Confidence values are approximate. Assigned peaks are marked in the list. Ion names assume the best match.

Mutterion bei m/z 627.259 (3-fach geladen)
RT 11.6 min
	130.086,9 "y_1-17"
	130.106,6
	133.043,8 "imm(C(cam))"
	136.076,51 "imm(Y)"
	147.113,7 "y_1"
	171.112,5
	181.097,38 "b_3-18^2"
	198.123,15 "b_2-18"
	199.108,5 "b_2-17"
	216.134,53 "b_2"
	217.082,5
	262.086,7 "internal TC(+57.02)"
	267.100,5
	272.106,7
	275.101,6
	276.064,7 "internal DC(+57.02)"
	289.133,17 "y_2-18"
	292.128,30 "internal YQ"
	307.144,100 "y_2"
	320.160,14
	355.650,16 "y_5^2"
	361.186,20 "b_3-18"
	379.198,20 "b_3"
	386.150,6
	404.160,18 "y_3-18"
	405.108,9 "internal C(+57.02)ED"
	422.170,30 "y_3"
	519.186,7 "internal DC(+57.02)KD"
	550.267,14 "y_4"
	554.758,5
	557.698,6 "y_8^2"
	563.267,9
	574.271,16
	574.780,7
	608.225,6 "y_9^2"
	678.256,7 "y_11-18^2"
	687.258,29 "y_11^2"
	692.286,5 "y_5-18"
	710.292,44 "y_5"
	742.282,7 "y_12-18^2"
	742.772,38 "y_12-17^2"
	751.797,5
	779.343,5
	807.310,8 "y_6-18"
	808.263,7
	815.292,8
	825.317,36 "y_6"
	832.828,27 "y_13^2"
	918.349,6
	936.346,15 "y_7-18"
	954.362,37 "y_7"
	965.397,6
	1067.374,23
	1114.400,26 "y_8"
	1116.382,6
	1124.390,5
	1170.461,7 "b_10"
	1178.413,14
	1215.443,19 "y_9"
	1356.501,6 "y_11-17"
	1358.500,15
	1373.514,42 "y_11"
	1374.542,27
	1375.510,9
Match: SKYQGTTC(+57.02)EDC(+57.02)KDC(+57.02)K
Confidence in the match: 0.99
PTMs: carbamidomethylation on C8, carbamidomethylation on C11 and carbamidomethylation on C14
Chemical formula: C73H118N22O30S3
Calculated monoisotopic mass: 1878.7546 Da
Share of listed intensity explained: 79%
Bonds covered: 12 of 14
Protein: Integrin beta (MEDL_31257, A0A8S3S6M3)
Neutral mass: 1878.755 Da

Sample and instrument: Sample from Mytilus edulis. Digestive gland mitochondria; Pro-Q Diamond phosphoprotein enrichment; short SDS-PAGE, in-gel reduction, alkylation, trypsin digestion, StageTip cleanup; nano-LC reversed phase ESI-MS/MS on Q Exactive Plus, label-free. Conditions of this sample: material: digestive gland mitochondria; extract: phosphoprotein enrichment; treatment: hypoxia-reoxygenation (10 min anoxia, 15 min reoxygenation). The proteins were cleaved with trypsin.